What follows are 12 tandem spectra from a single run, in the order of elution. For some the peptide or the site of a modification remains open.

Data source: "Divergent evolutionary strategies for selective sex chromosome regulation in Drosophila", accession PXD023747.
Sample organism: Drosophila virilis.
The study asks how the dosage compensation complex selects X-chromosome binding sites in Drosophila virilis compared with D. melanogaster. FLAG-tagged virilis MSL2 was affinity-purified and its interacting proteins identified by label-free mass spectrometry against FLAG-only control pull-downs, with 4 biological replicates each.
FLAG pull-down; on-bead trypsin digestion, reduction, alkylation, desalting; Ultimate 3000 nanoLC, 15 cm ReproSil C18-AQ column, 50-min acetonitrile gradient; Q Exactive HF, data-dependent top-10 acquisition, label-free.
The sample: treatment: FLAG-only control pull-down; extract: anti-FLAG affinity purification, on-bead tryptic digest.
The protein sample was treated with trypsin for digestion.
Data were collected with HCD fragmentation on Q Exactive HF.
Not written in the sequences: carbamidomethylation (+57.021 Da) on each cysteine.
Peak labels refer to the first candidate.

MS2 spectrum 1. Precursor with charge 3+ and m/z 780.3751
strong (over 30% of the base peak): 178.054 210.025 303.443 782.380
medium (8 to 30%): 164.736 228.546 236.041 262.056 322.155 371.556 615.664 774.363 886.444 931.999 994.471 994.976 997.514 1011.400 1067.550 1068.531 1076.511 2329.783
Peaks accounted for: y7 at 782.380 | a2 at 322.155 | y18^2+ iso1 at 994.976 | y16^2+ at 886.444 | y10 at 1068.531 | y18^2+ at 994.471 | y9 at 997.514
Plausible peptides:
#1 WYDTHLHTSQASKTFQSSGR picked at isotope +2, probability 90%
Modifications: none
Theoretical neutral mass: 2336.0934 Da

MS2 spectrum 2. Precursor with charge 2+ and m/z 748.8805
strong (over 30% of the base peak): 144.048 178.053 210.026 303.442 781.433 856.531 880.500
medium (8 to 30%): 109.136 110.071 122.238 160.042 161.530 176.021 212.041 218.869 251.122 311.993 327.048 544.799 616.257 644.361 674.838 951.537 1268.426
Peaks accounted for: y6 at 781.433 | y7 at 880.500 | y8 at 951.537 | a2 at 251.122 | b5 at 616.257 | immonium H at 110.071 | y5 at 644.361 | y11^2+ at 674.838 | y9^2+ at 544.799
Plausible peptides:
#1 FMEHAVHENILR picked at isotope +1, probability 99%
Modifications: none
Theoretical neutral mass: 1494.7402 Da

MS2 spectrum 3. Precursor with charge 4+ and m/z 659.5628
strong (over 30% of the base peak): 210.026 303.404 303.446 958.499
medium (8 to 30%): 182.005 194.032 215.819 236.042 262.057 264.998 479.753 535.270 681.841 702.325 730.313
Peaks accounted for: y8 at 958.499 | b6 at 730.313 | y8^2+ at 479.753 | y9-H2O^2+ at 535.270 | y11^2+ at 681.841 | a6 at 702.325
Plausible peptides:
#1 SVHQDYVNGANSFQEPNDDTLKR picked at isotope +1, probability 55%
#2 something else, probability 45%

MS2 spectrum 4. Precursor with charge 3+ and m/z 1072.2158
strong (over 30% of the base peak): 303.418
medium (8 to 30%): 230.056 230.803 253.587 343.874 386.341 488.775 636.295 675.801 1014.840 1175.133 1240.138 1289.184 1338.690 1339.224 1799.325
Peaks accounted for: y24^2+ at 1289.184 | y25^2+ at 1338.690 | b6 at 636.295 | y22^2+ at 1175.133
Plausible peptides:
#1 GNPHMVVETQVDVQSTSKAATSTITKETPR picked at isotope +2, probability 60%
#2 something else, probability 40%

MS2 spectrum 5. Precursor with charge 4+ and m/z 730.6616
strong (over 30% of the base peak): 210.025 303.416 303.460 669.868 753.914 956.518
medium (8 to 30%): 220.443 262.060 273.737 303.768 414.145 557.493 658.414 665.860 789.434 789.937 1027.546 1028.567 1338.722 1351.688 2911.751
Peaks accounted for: y14^2+ at 753.914 | y12^2+ at 669.868 | y8 at 956.518 | y15^2+ iso1 at 789.937 | y9 at 1027.546 | y12 at 1338.722 | y15^2+ at 789.434 | b6 at 658.414
Plausible peptides:
#1 LKTITTPETTAALAPAPITAPKPTTEQR picked at isotope +1, probability 60%
#2 something else, probability 40%

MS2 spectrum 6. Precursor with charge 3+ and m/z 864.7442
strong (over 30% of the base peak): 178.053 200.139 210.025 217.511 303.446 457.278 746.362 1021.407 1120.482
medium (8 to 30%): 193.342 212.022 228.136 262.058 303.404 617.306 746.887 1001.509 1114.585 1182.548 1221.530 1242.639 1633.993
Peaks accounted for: y8 at 1021.407 | a2 at 200.139 | y9 at 1120.482 | y6 at 746.362 | y4 at 457.278 | b10 at 1114.585 | y10 at 1221.530 | y20^2+ at 1182.548 | b2 at 228.136 | y5 at 617.306 | b9 at 1001.509 | b11 at 1242.639
Plausible peptides:
#1 NLGPGRFQMIQQTVCDECPNVK picked at isotope +1, probability 90%
Modifications: only the fixed ones
Theoretical neutral mass: 2590.2090 Da

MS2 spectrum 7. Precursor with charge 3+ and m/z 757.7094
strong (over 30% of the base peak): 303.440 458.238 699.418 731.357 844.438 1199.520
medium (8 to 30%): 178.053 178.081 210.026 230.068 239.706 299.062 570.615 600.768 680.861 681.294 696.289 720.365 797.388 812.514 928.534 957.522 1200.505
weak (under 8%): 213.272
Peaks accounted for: y6 at 731.357 | y4 at 458.238 | y7 at 844.438 | b11 at 1200.505 | y8 at 957.522
Plausible peptides:
#1 ITATTSHN(+0.98)EDEILICLPGER picked at isotope +1, probability 50%
#2 ITATTSHNEDEILICLPGER picked at isotope +2, probability 40%
The 1 Da shift has two readings: isotope or deamidation.

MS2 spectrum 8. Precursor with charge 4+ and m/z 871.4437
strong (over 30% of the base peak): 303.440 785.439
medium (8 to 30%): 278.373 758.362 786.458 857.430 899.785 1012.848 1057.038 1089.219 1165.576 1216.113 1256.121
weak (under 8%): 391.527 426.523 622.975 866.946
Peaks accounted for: y7 at 785.439 | b7 at 758.362 | b8 at 857.430 | y22^2+ at 1256.121 | b19^2+ at 1057.038
Plausible peptides:
#1 RMDNGALVLASPEIRFQVDSETHEPLEVEAK picked at isotope +2, probability 60%
#2 something else, probability 40%

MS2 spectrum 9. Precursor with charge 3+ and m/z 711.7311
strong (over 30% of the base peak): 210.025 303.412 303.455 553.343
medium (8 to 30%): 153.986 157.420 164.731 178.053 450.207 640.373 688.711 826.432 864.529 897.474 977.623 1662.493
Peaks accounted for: y5 at 553.343 | b9 at 977.623 | b8 at 864.529 | y8 at 826.432 | y6 at 640.373 | y9 at 897.474
Plausible peptides:
#1 LLARPLEAIEEAGESPALPR picked at isotope +1, probability 90%
Modifications: none
Theoretical neutral mass: 2131.1637 Da

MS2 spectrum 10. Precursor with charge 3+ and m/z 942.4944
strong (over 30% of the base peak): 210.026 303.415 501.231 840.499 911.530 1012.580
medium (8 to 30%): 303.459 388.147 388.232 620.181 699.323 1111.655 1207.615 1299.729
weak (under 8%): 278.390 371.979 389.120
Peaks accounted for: y9 at 1012.580 | y7 at 840.499 | y8 at 911.530 | b5 at 501.231 | y12 at 1299.729 | int(DSNA) at 388.147 | y10 at 1111.655 | b7 at 699.323 | b12-H2O at 1207.615 | y3 at 388.232
Plausible peptides:
#1 IDSNAPTPTSQLAASASTVTAPIIEVNR picked at isotope +1, probability 90%
Modifications: none
Theoretical neutral mass: 2823.4614 Da

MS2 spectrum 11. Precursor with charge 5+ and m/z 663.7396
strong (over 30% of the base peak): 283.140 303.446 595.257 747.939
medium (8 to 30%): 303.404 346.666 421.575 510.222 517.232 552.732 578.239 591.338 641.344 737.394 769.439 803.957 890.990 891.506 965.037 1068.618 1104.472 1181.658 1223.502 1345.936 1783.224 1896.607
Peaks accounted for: b6 at 595.257 | y13^2+ at 747.939 | int(PGQ) at 283.140 | y5 at 641.344 | y6 at 769.439 | b6-NH3 at 578.239 | y16^2+ at 890.990 | y10^2+ at 591.338 | y10 at 1181.658 | b11 at 1104.472 | y20^3+ at 737.394 | b11^2+ at 552.732 | int(PPEDA) at 510.222 | b7^2+ at 346.666
Plausible peptides:
#1 QAHGSNPPEDAPGQFSAQSLIDAIIKHEISR picked at isotope +1, probability 85%
#2 something else, probability 15%
Modifications: none
Theoretical neutral mass: 3312.6487 Da

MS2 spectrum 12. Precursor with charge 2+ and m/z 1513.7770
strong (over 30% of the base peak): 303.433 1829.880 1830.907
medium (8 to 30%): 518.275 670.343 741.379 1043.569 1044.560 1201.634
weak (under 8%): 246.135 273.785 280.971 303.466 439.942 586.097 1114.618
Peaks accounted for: y16 at 1829.880 | y9 at 1043.569 | b8 at 741.379 | b7 at 670.343 | y11 at 1201.634 | y4 at 518.275
Plausible peptides:
#1 AVDGDIVAVELLPESEWSAPSEIVLEEK picked at isotope +2, probability 90%
Modifications: none
Theoretical neutral mass: 3023.5227 Da